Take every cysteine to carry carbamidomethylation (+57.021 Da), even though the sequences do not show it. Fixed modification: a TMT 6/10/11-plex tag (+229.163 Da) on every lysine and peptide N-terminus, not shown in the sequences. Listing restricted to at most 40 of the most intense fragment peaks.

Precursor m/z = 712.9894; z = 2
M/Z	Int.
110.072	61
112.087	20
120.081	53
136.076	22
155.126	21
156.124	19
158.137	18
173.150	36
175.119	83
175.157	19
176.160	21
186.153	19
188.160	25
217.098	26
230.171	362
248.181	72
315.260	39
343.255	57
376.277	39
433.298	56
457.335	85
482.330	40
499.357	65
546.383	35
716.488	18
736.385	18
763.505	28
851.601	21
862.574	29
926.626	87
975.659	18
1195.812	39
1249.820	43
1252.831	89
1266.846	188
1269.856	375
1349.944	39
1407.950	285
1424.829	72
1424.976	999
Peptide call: LRPIAVIKG
Conf.: strong, 90%
Formula: C61[13C]8H123N15[15N]2O14
Error: -0.1 ppm
Matched intensity: 52%
Bond coverage: 6 of 8
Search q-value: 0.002
Neutral mass: 1423.964 Da
Stretches of unproven order: P3-I4, A5-V6
Peak labels: 433.30 is y2; 546.38 is y3; 716.49 is y5; 926.63 is y7; 343.26 is b1; 499.36 is b2; 1349.94 is b8; 482.33 is b2-NH3; 763.51 is b5-NH3; 862.57 is b6-NH3; 975.66 is b7-NH3; 315.26 is a1; 1424.98 is precursor; 112.09 is imm R-NH3; 230.17 is cleaved tag

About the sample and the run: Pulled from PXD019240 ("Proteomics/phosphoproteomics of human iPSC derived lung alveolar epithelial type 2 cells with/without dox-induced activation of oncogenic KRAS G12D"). Organism of origin: Homo sapiens. Peptides were generated by digestion with trypsin. MS/MS acquired on Q Exactive HF-X. The software merged each recognised isotope cluster into one peak at charge 1.